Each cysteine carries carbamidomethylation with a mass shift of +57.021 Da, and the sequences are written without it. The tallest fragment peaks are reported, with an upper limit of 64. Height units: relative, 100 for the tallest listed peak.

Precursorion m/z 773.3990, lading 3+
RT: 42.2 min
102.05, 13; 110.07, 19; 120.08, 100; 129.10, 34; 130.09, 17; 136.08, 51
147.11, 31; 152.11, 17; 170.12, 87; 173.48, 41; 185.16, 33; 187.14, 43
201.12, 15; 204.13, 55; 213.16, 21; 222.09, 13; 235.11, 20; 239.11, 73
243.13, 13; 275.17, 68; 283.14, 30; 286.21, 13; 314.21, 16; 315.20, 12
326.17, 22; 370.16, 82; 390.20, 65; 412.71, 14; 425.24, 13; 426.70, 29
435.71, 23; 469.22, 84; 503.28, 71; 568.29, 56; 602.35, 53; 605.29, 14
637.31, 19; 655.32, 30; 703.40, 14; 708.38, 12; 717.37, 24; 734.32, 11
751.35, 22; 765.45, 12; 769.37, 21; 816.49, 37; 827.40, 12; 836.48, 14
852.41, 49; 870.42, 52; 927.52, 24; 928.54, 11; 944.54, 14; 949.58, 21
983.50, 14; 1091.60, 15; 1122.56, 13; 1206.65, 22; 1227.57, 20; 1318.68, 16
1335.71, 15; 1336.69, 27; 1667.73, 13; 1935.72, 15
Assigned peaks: 147.11 y1, 204.13 y2, 275.17 y3, 390.20 y4, 503.28 y5, 602.35 y6, 816.49 y7, 944.54 y8, 1206.65 y10, 239.11 b2, 370.16 b3, 469.22 b4, 568.29 b5, 655.32 b6, 769.37 b7, 870.42 b8, 435.71 b8^2, 983.50 b9, 1227.57 b11, 129.10 y1-H2O, 130.09 y1-NH3, 927.52 y8-NH3, 637.31 b6-H2O, 751.35 b7-H2O, 852.41 b8-H2O, 426.70 b8-H2O^2, 185.16 internal VL-CO, 213.16 internal VL, 243.13 internal LE, 286.21 internal K[+86.0368]V-CO, 314.21 internal K[+86.0368]V, 605.29 internal DFQK[+86.0368], 102.05 imm(E), 110.07 imm(H), 120.08 imm(F)
Ranking:
1) THMVVSNTLEDFQK[+86.0368]VLDAGK - 90%
Elemental formula: C101H164N26O34S; Bond coverage: 18 of 19; Taxon: Mus musculus; Neutral mass: 2317.175 Da; Order not shown by the fragments: T1-H2

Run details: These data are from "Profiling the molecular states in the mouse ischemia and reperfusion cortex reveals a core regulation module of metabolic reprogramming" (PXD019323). Sample source (organism): Mus musculus. Protease: trypsin. Fragment spectra were generated by HCD and measured on Q Exactive Plus.